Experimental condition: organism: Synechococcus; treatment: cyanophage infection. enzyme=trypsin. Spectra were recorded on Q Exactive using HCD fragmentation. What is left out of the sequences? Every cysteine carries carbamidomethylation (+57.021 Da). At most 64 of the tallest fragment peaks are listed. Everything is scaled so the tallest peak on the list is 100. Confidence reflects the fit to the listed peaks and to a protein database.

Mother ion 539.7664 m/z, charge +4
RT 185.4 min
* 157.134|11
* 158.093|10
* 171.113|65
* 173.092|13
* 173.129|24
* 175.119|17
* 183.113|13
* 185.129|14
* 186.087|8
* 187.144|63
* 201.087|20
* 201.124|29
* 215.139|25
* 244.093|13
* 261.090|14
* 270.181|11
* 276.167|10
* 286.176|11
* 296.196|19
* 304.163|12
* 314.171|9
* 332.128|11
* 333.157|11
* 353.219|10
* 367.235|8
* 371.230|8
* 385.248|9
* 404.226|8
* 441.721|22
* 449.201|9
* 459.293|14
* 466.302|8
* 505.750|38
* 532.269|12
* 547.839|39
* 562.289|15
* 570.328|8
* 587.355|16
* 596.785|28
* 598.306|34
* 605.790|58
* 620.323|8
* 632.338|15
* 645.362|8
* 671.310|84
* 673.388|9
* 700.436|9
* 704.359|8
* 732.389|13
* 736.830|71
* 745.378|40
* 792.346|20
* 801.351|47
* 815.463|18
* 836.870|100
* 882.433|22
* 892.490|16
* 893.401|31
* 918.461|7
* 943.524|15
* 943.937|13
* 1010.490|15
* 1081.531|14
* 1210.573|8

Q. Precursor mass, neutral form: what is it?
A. It is 2155.036 Da, since (m/z − 1.00728) × 4 gives that value.

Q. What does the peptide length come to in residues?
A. Residues: 20.

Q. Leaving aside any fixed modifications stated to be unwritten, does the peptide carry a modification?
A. No reportable modification.

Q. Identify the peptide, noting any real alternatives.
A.
1. AVVTLAEMMEAGAHFGHQTR (99%)

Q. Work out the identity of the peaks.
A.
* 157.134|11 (int LA-CO)
* 158.093|10 (y1-NH3)
* 171.113|65 (b2)
* 173.092|13 (int AE-CO)
* 173.129|24 (int VT-CO)
* 175.119|17 (y1)
* 183.113|13 (int VT-H2O)
* 185.129|14 (int LA)
* 186.087|8 (none)
* 187.144|63 (int TL-CO)
* 201.087|20 (int AE)
* 201.124|29 (int VT)
* 215.139|25 (int TL)
* 244.093|13 (none)
* 261.090|14 (int EM)
* 270.181|11 (b3)
* 276.167|10 (y2)
* 286.176|11 (int TLA)
* 296.196|19 (none)
* 304.163|12 (none)
* 314.171|9 (int LAE)
* 332.128|11 (int AEM)
* 333.157|11 (none)
* 353.219|10 (b4-H2O)
* 367.235|8 (none)
* 371.230|8 (b4)
* 385.248|9 (int VTLA)
* 404.226|8 (y3)
* 441.721|22 (y7++)
* 449.201|9 (none)
* 459.293|14 (none)
* 466.302|8 (b5-H2O)
* 505.750|38 (y9++)
* 532.269|12 (none)
* 547.839|39 (none)
* 562.289|15 (none)
* 570.328|8 (none)
* 587.355|16 (none)
* 596.785|28 (y11-H2O++)
* 598.306|34 (y5)
* 605.790|58 (y11++)
* 620.323|8 (none)
* 632.338|15 (none)
* 645.362|8 (none)
* 671.310|84 (y12++)
* 673.388|9 (none)
* 700.436|9 (none)
* 704.359|8 (none)
* 732.389|13 (none)
* 736.830|71 (y13++)
* 745.378|40 (y6)
* 792.346|20 (y14-H2O++)
* 801.351|47 (y14++)
* 815.463|18 (none)
* 836.870|100 (y15++)
* 882.433|22 (y7)
* 892.490|16 (none)
* 893.401|31 (none)
* 918.461|7 (none)
* 943.524|15 (none)
* 943.937|13 (y17++)
* 1010.490|15 (y9)
* 1081.531|14 (y10)
* 1210.573|8 (y11)

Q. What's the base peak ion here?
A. m/z: 836.870 | Ion: y15++ | Description: the last 15 residues (AEMMEAGAHFGHQTR), charge 2+